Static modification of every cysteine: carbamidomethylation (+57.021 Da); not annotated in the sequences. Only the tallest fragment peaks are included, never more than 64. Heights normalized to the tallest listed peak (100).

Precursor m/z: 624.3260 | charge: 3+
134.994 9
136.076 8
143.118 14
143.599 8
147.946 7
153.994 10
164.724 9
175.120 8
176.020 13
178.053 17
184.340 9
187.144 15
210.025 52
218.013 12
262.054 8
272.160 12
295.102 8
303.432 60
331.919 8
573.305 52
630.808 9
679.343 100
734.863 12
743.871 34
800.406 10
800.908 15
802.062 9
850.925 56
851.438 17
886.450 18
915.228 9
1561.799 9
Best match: VATLEPDNRSVQSDLAR
Assignment confidence: high
PTMs: none | Molecular formula: C77H131N25O29 | Monoisotopic mass: 1869.9545 Da | Precursor error: +0.9 ppm | Matched intensity: 53% | Bond coverage: 8 of 16 | Observed mass: 1869.956 Da
Identified fragments:
| m/z | ion |
|---|---|
| 143.118 | a2 |
| 175.120 | y1 |
| 272.160 | b3 |
| 573.305 | y10²⁺ |
| 630.808 | y11²⁺ |
| 679.343 | y12²⁺ |
| 734.863 | y13-H2O²⁺ |
| 743.871 | y13²⁺ |
| 800.406 | y14²⁺ |
| 800.908 | y14²⁺+i |
| 850.925 | y15²⁺ |
| 886.450 | y16²⁺ |

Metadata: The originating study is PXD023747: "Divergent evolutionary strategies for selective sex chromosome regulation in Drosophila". Biological source: Drosophila virilis. Enzymatic digestion was performed using trypsin. Fragment spectra were generated by HCD and measured on Q Exactive HF.